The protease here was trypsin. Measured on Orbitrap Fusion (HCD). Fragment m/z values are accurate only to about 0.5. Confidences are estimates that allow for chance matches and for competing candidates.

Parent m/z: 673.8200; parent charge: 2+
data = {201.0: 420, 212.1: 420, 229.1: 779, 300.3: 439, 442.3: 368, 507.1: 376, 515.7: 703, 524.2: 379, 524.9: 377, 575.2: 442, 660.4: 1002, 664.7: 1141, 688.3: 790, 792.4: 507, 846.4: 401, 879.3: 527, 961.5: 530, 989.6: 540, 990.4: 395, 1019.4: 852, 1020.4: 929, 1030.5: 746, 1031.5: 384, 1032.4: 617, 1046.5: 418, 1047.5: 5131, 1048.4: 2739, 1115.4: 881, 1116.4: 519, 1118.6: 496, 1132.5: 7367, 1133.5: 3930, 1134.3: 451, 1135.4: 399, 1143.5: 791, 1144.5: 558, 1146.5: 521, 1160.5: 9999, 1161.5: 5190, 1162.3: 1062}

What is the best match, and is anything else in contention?
NNEDYRSPAIPA (confidence 99%)

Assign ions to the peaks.
201.0 [a2+]; 212.1 [b2-NH3+]; 229.1 [b2+]; 300.3 [y3+]; 524.2 [b9++]; 664.7 [prec-H2O++]; 792.4 [b6+]; 879.3 [b7+]; 989.6 [y9+]; 990.4 [y9+ isotope]; 1019.4 [a9+]; 1030.5 [b9-NH3+]; 1031.5 [b9-NH3+ isotope]; 1047.5 [b9+]; 1048.4 [b9+ isotope]; 1118.6 [y10+]; 1132.5 [a10+]; 1143.5 [b10-NH3+]; 1144.5 [b10-NH3+ isotope]; 1160.5 [b10+]; 1161.5 [b10+ isotope]

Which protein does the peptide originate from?
Serine--glyoxylate aminotransferase (AGT1, Q56YA5), residues 31 to 42; the same sequence is also encoded elsewhere (other genes: 1).